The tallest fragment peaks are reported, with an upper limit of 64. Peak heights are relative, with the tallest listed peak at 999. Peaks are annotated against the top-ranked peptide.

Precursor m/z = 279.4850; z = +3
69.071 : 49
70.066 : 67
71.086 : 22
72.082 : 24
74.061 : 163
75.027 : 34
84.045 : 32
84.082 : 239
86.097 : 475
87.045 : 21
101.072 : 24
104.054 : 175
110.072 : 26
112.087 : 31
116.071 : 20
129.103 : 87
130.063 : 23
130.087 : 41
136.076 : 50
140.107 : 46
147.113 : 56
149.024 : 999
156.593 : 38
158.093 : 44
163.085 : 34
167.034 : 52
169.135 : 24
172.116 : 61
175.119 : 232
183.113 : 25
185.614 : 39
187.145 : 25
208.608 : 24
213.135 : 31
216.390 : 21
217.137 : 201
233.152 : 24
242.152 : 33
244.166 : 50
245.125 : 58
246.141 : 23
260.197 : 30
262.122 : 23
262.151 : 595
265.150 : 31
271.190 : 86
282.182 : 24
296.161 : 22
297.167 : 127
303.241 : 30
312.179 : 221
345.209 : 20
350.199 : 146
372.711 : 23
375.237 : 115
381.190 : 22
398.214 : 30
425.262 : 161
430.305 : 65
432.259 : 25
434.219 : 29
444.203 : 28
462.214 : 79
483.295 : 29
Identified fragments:
175.12,y1 +R
262.15,y2 +S
375.24,y3 +I
345.21,y6^2+ +RGT
462.21,b4
158.09,y1-17
245.13,y2-17
297.17,b3-64
398.21,b4-64
444.20,b4-18
434.22,a4
74.06,imm T
86.10,imm L/I
104.05,imm M
112.09,imm R-17
Peptide: M[Oxidation]RGTISR, confident, 98%
Modified residues: oxidation on M1; Error: -0.3 ppm; Explained intensity: 39%; Backbone bonds with an ion: 4 of 6

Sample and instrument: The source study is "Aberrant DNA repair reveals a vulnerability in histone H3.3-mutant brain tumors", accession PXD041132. Sample origin: Homo sapiens. Conditions of this sample: strain: U2OS; material: cells (histone gel bands from total extract). Protein digestion was performed with trypsin. The mass spectrometer used was Q Exactive HF, with HCD as the fragmentation method.